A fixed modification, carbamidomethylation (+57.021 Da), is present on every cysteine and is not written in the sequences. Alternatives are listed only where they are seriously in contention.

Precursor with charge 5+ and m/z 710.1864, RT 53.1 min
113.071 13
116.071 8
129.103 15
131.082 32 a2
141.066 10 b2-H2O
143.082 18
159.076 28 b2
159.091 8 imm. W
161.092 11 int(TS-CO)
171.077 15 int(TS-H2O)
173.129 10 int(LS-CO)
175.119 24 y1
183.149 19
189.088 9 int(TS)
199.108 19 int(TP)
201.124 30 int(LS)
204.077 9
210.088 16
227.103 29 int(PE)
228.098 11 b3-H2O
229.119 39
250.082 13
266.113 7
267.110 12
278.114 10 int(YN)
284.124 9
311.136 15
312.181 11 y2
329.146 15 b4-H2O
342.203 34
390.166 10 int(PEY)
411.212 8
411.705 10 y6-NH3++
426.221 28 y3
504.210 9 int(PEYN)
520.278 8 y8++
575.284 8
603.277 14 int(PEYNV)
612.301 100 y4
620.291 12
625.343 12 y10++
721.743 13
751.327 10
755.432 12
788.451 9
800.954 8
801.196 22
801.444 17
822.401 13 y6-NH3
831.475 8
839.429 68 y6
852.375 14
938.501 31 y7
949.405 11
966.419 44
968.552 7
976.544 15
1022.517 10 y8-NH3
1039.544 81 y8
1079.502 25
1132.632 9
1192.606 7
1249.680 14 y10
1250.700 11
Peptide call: GTSTPEYNVKGIFYRKKLSQPITVQVWNHR - 90%
Theoretical neutral mass: 3545.8896 Da
Precursor error: +1.7 ppm
Share of listed intensity explained: 58%
Bond coverage: 9 of 29
From protein: Calpain-5 (CAPN5, O15484)
Location: 556-585
Precursor neutral mass: 3545.896 Da
Order not shown by the fragments: G1-T2, S3-Q20, P21-I22, Q25-V26

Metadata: The sample was prepared from Homo sapiens. Cleaved with trypsin. For these spectra the fragmentation method was HCD.